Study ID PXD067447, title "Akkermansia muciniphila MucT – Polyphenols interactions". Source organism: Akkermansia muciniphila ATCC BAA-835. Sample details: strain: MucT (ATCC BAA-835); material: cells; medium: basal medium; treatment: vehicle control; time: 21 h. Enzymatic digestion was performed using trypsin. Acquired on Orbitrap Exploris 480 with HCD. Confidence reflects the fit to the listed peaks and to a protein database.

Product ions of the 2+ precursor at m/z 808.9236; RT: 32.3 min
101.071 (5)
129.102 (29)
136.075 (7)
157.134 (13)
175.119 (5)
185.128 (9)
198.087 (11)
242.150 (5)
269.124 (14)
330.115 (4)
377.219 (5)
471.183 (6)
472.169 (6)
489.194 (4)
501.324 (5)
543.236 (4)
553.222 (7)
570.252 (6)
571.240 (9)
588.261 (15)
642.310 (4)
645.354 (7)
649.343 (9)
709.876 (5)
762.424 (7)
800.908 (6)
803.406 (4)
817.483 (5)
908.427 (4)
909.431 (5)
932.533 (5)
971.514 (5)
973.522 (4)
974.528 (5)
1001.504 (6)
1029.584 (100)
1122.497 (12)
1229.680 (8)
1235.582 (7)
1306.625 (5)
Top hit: SGTENVPGIIGFGAAAR
Reliability: 0.90
Runners-up: none
PTMs: none; Molecular formula: C70H113N21O23; Cleavages seen: 6 of 16; Source protein: cysteine desulfurase (Amuc_0470, B2UNT8); Residues: 226-242; Organism: Akkermansia muciniphila
Peak labels: 175.119 = y1 | 471.183 = b5-H2O | 472.169 = b5-NH3 | 489.194 = b5 | 570.252 = b6-H2O | 571.240 = b6-NH3 | 588.261 = b6 | 649.343 = y7 | 762.424 = y8 | 932.533 = y10 | 1029.584 = y11